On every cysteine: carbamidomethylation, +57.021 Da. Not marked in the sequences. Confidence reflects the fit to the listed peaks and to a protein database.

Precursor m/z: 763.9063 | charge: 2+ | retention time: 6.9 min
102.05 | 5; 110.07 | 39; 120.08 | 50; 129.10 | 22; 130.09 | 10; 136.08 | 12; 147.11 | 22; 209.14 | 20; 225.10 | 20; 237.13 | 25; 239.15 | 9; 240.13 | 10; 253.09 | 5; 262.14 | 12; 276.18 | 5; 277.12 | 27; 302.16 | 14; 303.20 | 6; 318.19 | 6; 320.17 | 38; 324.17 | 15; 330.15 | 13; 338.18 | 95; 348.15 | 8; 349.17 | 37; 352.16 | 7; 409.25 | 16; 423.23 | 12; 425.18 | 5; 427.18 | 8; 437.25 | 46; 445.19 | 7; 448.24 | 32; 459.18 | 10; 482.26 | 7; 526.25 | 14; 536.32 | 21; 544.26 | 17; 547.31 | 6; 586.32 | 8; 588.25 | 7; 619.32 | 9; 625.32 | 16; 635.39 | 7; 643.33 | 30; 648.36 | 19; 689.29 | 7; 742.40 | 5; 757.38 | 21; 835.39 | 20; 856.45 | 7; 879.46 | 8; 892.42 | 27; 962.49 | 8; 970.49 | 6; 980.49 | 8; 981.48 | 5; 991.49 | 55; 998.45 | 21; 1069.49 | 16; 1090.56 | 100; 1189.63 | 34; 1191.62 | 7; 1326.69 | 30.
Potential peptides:
1) ISHVVVEDTVVSDK	0.99
Mods: none; Molecular formula: C66H111N17O24; Matched intensity: 65%; Residues whose order the peaks leave open: I1-S2, E7-D8
Peak labels:
147.11	y1 +K
262.14	y2 +D
349.17	y3 +S
448.24	y4 +V
547.31	y5 +V
648.36	y6 +T
892.42	y8 +ED
991.49	y9 +V
1090.56	y10 +V
1189.63	y11 +V
1326.69	y12 +H
338.18	b3 +ISH
437.25	b4 +V
536.32	b5 +V
635.39	b6 +V
879.46	b8 +ED
129.10	y1-H2O
130.09	y1-NH3
586.32	y11-H2O++
320.17	b3-H2O
962.49	b9-H2O
409.25	a4
209.14	int(HV-CO)
225.10	int(SH)
237.13	int(HV)
324.17	int(SHV)
423.23	int(SHVV)
445.19	int(VEDT)
102.05	Imm-E
110.07	Imm-H
Further peaks fit a co-eluting peptide: QKPAQNYDDNFNVNGPGEGVK, 3+, precursor 764.36. Ions: y3 303.20, y8 757.38, y9 856.45, y10 970.49

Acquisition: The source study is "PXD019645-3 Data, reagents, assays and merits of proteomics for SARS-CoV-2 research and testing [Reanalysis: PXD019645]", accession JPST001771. Sample conditions: material: cells. Peptides were generated by digestion with trypsin. Mass spectrometer used: Orbitrap Fusion Lumos.